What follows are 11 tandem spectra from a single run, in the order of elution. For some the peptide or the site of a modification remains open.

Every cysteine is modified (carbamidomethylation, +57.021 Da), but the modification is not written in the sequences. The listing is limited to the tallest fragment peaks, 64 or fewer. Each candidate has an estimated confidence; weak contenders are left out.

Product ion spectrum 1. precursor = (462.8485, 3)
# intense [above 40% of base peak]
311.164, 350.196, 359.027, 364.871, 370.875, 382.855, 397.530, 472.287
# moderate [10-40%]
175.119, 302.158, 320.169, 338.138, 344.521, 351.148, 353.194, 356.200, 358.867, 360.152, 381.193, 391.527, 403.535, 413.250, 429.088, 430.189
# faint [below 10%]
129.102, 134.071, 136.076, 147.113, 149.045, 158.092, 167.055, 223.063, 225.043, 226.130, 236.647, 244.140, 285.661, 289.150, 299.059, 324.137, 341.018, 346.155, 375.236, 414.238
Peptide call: unidentified

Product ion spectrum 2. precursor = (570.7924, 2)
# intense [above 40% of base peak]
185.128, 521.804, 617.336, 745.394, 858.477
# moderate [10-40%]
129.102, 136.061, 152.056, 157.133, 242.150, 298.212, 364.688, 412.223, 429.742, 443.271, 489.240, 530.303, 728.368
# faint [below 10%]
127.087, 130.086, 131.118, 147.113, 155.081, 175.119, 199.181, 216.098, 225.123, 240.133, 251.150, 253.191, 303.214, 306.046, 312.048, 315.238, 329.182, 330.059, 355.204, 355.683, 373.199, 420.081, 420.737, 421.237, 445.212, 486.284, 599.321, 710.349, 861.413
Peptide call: no reliable match

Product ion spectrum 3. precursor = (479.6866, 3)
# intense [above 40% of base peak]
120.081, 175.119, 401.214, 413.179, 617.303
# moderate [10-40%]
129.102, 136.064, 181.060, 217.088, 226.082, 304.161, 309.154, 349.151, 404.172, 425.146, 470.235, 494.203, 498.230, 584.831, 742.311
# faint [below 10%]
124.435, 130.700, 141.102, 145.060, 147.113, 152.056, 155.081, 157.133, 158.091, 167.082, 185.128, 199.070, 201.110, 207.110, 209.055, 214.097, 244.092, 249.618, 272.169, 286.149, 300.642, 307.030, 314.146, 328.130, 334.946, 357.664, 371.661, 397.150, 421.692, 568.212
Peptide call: not identified

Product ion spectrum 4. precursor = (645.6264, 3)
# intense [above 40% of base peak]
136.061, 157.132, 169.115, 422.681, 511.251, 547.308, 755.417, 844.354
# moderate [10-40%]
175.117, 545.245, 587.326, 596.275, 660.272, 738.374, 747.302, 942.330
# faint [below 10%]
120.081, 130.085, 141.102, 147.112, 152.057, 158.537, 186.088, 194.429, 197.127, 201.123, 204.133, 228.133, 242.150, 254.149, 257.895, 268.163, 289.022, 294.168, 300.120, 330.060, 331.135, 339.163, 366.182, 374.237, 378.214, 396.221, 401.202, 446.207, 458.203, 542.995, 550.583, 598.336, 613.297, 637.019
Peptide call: none found

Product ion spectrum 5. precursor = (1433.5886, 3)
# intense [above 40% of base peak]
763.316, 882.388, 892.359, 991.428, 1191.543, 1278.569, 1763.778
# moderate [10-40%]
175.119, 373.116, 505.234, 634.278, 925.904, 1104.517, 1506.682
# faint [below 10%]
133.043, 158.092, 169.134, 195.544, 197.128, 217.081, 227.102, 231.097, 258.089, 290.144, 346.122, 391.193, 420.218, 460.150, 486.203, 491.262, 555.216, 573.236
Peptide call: no reliable match

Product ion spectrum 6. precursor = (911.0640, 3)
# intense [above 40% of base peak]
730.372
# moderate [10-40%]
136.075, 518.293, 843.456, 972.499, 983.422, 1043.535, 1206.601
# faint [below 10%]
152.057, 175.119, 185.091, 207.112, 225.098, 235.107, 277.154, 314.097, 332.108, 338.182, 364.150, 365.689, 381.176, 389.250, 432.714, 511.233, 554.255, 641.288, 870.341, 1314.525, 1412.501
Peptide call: SHLSESCS(+79.97)IESDIYAEIPDETLR (85%); alternatively SHLSESCSIES(+79.97)DIYAEIPDETLR (5%); alternatively SHLSES(+79.97)CSIESDIYAEIPDETLR (5%)
Same sequence; the site is what is uncertain.
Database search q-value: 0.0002
Interpreted peaks (best match): 175.12 is y1, 389.25 is y3, 518.29 is y4, 730.37 is y6, 365.69 is y6²⁺, 843.46 is y7, 972.50 is y8, 1043.54 is y9, 1206.60 is y10, 225.10 is b2, 338.18 is b3, 554.26 is b5, 641.29 is b6, 1412.50 is b12, 870.34 is b8-H3PO4, 983.42 is b9-H3PO4, 1314.53 is b12-H3PO4, 207.11 is int. YA-CO, 235.11 is int. YA, 277.15 is int. IY, 314.10 is int. ESD-H2O, 332.11 is int. ESD, 364.15 is int. YAE, 136.08 is imm Y

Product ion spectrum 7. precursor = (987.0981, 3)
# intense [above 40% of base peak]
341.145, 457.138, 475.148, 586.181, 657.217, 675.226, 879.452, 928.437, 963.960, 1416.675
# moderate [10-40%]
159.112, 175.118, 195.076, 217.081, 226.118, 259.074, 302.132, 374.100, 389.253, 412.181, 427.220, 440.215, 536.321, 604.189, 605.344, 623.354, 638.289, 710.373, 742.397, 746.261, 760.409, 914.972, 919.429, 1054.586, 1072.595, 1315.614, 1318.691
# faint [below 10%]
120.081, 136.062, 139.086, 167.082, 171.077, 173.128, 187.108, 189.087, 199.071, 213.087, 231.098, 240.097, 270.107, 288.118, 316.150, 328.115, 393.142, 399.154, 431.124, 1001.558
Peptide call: (-17.03)-QM(+15.99)DTEAAASEAPQDVT(+79.97)YAQLHSFTLR (70%); alternatively (-17.03)-QM(+15.99)DTEAAASEAPQDVTYAQLHS(+79.97)FTLR (15%); alternatively (-17.03)-QM(+15.99)DTEAAASEAPQDVTY(+79.97)AQLHSFTLR (10%)
Same sequence; the site is what is uncertain.
Interpreted peaks (best match): 175.12 is y1, 389.25 is y3, 536.32 is y4, 623.35 is y5, 760.41 is y6, 1001.56 is y8, 1072.60 is y9, 1416.68 is y11, 928.44 is y15²⁺, 963.96 is y16²⁺, 259.07 is b2, 374.10 is b3, 475.15 is b4, 604.19 is b5, 675.23 is b6, 746.26 is b7, 605.34 is y5-H2O, 742.40 is y6-H2O, 1054.59 is y9-H2O, 1318.69 is y11-H3PO4, 879.45 is y15-H3PO4²⁺, 919.43 is y15-H2O²⁺, 914.97 is y16-H3PO4²⁺, 195.08 is b2-CH4SO, 457.14 is b4-H2O, 586.18 is b5-H2O, 657.22 is b6-H2O, 189.09 is int. DT-CO, 199.07 is int. DT-H2O, 213.09 is int. TE-H2O, 217.08 is int. DT, 226.12 is int. PQ, 231.10 is int. TE, 270.11 is int. ASE-H2O, 288.12 is int. ASE, 302.13 is int. TEA, 341.15 is int. PQD, 412.18 is int. APQD, 440.22 is int. PQDV, 120.08 is imm F

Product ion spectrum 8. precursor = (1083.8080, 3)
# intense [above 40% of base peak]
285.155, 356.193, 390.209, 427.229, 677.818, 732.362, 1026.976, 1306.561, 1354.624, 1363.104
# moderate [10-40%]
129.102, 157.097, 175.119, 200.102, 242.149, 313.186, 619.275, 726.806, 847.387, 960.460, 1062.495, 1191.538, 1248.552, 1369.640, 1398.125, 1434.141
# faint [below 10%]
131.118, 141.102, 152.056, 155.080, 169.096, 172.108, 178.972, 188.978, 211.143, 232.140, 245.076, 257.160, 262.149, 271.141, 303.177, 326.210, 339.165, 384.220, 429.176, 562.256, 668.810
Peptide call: no peptide assigned

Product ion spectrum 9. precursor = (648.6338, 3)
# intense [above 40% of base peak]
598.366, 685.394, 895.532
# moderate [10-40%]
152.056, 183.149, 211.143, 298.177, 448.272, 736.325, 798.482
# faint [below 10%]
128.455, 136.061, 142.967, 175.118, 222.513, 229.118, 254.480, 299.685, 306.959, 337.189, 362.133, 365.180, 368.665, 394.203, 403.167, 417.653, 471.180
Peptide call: S(+79.97)DSQAS(+79.97)LTVPLSPQVVR (25%); alternatively S(+79.97)DSQASLT(+79.97)VPLSPQVVR (25%); alternatively SDS(+79.97)QAS(+79.97)LTVPLSPQVVR (20%); alternatively SDS(+79.97)QASLT(+79.97)VPLSPQVVR (20%)
Same sequence; the site is what is uncertain.
Interpreted peaks (best match): 175.12 is y1, 598.37 is y5, 299.69 is y5²⁺, 685.39 is y6, 798.48 is y7, 895.53 is y8, 448.27 is y8²⁺, 471.18 is b5-H3PO4, 183.15 is int. PL-CO, 211.14 is int. PL, 298.18 is int. TVP

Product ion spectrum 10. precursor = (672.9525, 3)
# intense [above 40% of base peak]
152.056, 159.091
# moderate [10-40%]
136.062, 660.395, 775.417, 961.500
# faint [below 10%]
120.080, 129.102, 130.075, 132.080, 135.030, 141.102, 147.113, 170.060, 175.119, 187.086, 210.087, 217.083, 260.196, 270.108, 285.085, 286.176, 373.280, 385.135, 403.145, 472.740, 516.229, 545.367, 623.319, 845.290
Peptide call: GTGQS(+79.97)DDSDIWDDTALIK (35%); alternatively GTGQSDDS(+79.97)DIWDDTALIK (35%); alternatively GT(+79.97)GQSDDSDIWDDTALIK (15%)
Same sequence; the site is what is uncertain.
Interpreted peaks (best match): 147.11 is y1, 260.20 is y2, 373.28 is y3, 545.37 is y5, 660.40 is y6, 775.42 is y7, 961.50 is y8, 129.10 is y1-H2O, 472.74 is y8-NH3²⁺, 845.29 is b9-H3PO4, 217.08 is int. DT, 286.18 is int. TAL, 403.15 is int. DDTA, 159.09 is imm W

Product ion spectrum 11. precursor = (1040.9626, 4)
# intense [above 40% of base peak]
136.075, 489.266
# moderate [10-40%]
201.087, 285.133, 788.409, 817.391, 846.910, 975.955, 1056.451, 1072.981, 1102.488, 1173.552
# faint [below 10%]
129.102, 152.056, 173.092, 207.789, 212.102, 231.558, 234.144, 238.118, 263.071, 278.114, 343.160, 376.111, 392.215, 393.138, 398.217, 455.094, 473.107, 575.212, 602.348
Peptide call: FHINWEDNTEKLEDAESSNPNLQS(+79.97)LLS(+79.97)TDALPSASK (10%); alternatively FHINWEDNTEKLEDAESS(+79.97)NPNLQSLLS(+79.97)TDALPSASK (5%); alternatively FHINWEDNTEKLEDAES(+79.97)SNPNLQSLLS(+79.97)TDALPSASK (5%); alternatively FHINWEDNTEKLEDAESS(+79.97)NPNLQS(+79.97)LLSTDALPSASK (5%)
Same sequence; the site is what is uncertain.
Interpreted peaks (best match): 234.14 is y2, 392.22 is y4, 489.27 is y5, 602.35 is y6, 788.41 is y8, 285.13 is b2, 398.22 is b3, 1056.45 is b8, 129.10 is y1-H2O, 343.16 is int. PSAS

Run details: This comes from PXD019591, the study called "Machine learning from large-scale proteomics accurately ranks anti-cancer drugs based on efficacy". The material is from Homo sapiens. Sample conditions: material: cancer cell line. The protein sample was treated with trypsin for digestion. Acquisition was done on Q Exactive Plus.